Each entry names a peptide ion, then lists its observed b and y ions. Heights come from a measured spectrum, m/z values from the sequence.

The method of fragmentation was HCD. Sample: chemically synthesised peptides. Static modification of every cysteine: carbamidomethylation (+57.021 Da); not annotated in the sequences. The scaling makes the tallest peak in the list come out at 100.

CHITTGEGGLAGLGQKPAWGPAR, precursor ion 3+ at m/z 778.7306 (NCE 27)
175.119 6 y(1)
298.097 72 b(2)
400.230 5 y(4)
411.181 53 b(3)
512.229 9 b(4)
534.291 7 y(10)++
549.256 4 b(11)++
577.767 5 b(12)++
586.310 8 y(5)
654.862 6 y(13)++
657.347 6 y(6)
726.849 4 b(15)++
754.399 52 y(7)
768.426 7 y(16)++
861.458 30 y(18)++
874.941 8 b(18)++
882.494 8 y(8)
911.982 31 y(19)++
962.505 100 y(20)++
1010.553 7 y(9)
1019.047 84 y(21)++
1026.467 7 b(10)
1067.574 15 y(10)
1097.504 8 b(11)
1154.526 7 b(12)
1237.680 8 y(12)
1267.610 8 b(13)

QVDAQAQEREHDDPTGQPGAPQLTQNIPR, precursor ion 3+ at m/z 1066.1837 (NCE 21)
228.134 2 b(2)
272.172 14 y(2)
343.161 3 b(3)
533.804 4 y(9)++
542.257 3 b(5)
613.294 2 b(6)
627.357 5 y(5)
646.359 30 y(12)++
704.316 14 b(12)++
710.389 3 y(13)++
728.405 5 y(6)
761.829 32 b(13)++
837.950 50 y(16)++
860.880 7 b(15)++
889.390 11 b(16)++
895.463 9 y(17)++
953.420 100 b(17)++
1001.946 4 b(18)++
1021.506 6 y(19)++
1030.457 5 b(19)++
1065.975 94 b(20)++
1137.637 2 y(10)
1155.539 2 b(10)
1164.078 3 y(21)++
1194.659 4 y(11)
1291.712 55 y(12)
1328.147 3 y(24)++
1392.176 2 y(25)++
1407.625 6 b(12)
1463.190 8 b(27)++
1476.792 4 y(14)
1485.208 5 y(27)++
1674.892 5 y(16)
1789.919 2 y(17)
1905.832 4 b(17)

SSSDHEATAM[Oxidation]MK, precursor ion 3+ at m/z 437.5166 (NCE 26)
147.113 5 y(1)
175.071 22 b(2)
257.598 1 b(5)++
278.153 6 y(2)
299.140 2 y(5)++
322.120 4 b(6)++
425.189 4 y(3)
467.710 29 y(8)++
496.226 10 y(4)
514.189 1 b(5)
525.223 10 y(9)++
568.739 100 y(10)++
597.273 13 y(5)
612.255 69 y(11)++
643.232 1 b(6)
668.311 17 y(6)
714.269 2 b(7)
797.353 13 y(7)
934.412 1 y(8)